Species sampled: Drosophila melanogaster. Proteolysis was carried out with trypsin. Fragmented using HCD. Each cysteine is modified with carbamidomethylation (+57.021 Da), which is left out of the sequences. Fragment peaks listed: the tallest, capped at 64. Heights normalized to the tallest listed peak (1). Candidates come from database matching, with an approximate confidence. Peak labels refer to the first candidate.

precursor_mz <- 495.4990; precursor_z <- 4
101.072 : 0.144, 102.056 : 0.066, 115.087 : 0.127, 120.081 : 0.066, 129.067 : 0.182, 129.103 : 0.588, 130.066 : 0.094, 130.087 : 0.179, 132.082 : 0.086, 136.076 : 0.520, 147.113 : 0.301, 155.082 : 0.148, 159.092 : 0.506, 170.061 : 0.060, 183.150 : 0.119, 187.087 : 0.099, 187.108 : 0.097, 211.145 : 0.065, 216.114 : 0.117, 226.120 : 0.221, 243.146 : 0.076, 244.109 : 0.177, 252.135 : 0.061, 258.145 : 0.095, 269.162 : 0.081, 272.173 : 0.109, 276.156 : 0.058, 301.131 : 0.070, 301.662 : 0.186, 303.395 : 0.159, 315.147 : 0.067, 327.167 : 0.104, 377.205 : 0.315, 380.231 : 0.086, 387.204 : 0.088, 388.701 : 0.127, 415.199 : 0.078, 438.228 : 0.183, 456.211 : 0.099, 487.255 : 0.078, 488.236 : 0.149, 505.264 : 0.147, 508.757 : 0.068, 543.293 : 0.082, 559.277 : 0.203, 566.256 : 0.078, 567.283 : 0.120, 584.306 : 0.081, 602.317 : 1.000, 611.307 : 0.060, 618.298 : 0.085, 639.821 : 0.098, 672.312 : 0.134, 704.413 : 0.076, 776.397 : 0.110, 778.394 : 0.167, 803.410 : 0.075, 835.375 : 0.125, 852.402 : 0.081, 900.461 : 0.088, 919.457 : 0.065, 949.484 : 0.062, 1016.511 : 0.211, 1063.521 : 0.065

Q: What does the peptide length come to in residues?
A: The peptide has 17 residues.

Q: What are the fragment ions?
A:
- 101.07: a2
- 102.06: E immonium
- 129.07: b2
- 129.10: y1-H2O
- 130.09: y1-NH3
- 136.08: Y immonium
- 147.11: y1
- 155.08: internal PG
- 159.09: W immonium
- 216.11: internal GW-CO
- 226.12: internal PQ
- 243.15: internal NK
- 244.11: internal GW
- 252.14: internal PGP
- 258.15: y2-H2O
- 276.16: y2
- 301.13: internal WN
- 301.66: y5 2+
- 315.15: b3
- 327.17: internal PQT
- 377.21: y3
- 380.23: internal KPGP
- 415.20: internal PGPY
- 456.21: internal PQTE
- 487.26: y4-H2O
- 488.24: y4-NH3
- 505.26: y4
- 508.76: y9 2+
- 559.28: b10 2+
- 584.31: y5-H2O
- 602.32: y5
- 672.31: b6
- 835.38: b7
- 919.46: y8
- 1016.51: y9

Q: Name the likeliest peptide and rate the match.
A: AGWNKDYKPGPYPQTEK (prob. 0.99)

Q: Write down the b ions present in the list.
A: b2, b3, b6, b7 and b10.

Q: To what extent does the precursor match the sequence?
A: Against the calculated m/z of 495.4969, the error is +4.2 ppm.

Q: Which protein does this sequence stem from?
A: RE31024p (CG3192-RB, C7LAB3), residues 49 to 65 (other genes whose proteins hold it: 1).

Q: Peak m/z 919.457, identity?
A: Peak m/z 919.457 -> y8: the last 8 residues (GPYPQTEK), charge 1+.